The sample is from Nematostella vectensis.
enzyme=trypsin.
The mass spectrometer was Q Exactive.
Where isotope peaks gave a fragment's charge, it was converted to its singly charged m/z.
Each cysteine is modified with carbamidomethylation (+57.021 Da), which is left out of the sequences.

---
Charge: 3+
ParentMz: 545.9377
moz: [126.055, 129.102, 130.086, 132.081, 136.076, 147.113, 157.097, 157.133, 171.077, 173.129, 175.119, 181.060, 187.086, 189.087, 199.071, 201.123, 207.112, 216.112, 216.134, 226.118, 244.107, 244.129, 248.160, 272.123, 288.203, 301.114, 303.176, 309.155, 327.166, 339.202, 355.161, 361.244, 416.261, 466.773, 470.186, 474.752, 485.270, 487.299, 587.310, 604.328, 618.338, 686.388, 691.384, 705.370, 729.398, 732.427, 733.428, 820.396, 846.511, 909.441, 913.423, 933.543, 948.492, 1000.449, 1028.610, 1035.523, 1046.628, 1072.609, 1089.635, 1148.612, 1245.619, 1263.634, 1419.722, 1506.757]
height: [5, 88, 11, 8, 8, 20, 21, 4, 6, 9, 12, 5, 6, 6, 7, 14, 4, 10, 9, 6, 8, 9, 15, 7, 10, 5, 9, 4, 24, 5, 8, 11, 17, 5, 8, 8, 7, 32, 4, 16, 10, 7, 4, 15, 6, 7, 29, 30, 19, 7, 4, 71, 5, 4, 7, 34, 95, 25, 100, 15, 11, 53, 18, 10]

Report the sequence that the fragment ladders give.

The neutral mass is 1634.791 Da for the 3+ precursor at m/z 545.9377.

Take water plus a proton (19.018) as the start and read the y series from the C-terminus:
y1 175.119: +156.101 = R
y2 303.176: +128.057 = Q
y3 416.261: +113.085 = L/I
y4 487.299: +71.038 = A
y5 618.338: +131.039 = M
y6 705.370: +87.032 = S
y7 820.396: +115.026 = D
y8 948.492: +128.096 = K
y9 1035.523: +87.031 = S
y10 1148.612: +113.089 = L/I
y11 1263.634: +115.022 = D
y(n) 1419.722: +156.088 = a gap, perhaps R, or G + V
y(n) 1506.757: +87.035 = S
From the end of the y ladder to the whole peptide (MH+): 129.04 = E

So far the sequence reads ES(156.088 Da)DLSKDSMALQR, with masses in place of the unread parts. Read L as L or I.

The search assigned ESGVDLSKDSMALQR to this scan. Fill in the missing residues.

GV accounts for the 156.088 gap (calc. 156.090).
Its calculated mass is 1634.793 Da, and the precursor gives 1634.791.

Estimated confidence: high
Fragment assignments: {"1263.634": "y11", "1035.523": "y9", "487.299": "y4", "820.396": "y7", "1419.722": "y13", "416.261": "y3", "705.370": "y6", "1148.612": "y10", "175.119": "y1", "1245.619": "y11-H2O", "1506.757": "y14", "618.338": "y5", "303.176": "y2", "244.129": "internal SGV", "470.186": "b5-H2O", "355.161": "b4-H2O", "474.752": "y8(2+)", "272.123": "internal GVD", "199.071": "b2-H2O", "189.087": "a2", "226.118": "internal SGV-H2O", "948.492": "y8", "1000.449": "b10-H2O", "913.423": "b9-H2O"}